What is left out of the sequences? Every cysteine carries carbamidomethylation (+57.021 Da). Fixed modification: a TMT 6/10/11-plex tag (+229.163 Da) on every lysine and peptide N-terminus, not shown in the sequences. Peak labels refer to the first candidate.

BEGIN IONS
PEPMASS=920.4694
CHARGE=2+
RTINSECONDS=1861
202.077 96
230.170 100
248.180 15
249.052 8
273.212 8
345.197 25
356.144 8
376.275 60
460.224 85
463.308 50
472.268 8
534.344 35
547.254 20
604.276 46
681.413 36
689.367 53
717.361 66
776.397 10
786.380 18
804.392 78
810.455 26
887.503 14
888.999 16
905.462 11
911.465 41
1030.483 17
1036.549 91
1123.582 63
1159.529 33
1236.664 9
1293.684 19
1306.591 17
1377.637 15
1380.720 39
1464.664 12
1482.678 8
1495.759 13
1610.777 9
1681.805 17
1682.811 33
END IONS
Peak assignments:
tag ion: 230.170
b1: 345.197
PEE internal: 356.144
y1: 376.275
b2: 460.224
y2: 463.308
y3: 534.344
b3: 547.254
b4: 604.276
y4: 681.413
a5: 689.367
b5: 717.361
a6: 776.397
b6-H2O: 786.380
b6: 804.392
y5: 810.455
precursor-H2O 2+: 911.465
b8: 1030.483
y7: 1036.549
y8: 1123.582
b9: 1159.529
y9: 1236.664
y10: 1293.684
b10: 1306.591
b11: 1377.637
y11: 1380.720
b12: 1464.664
y12: 1495.759
Peptide call: DDSGISPEEFASK, 99%
Monoisotopic mass: 1838.9304 Da
Mass error: -3.3 ppm
Neutral mass: 1838.924 Da
Order taken from the database: P7-E8

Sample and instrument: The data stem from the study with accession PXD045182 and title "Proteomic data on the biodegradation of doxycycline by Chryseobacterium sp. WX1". The sample was taken from Chryseobacterium sp. P567. Enzymatic digestion was performed using trypsin. Acquisition: HCD on Orbitrap Exploris 480.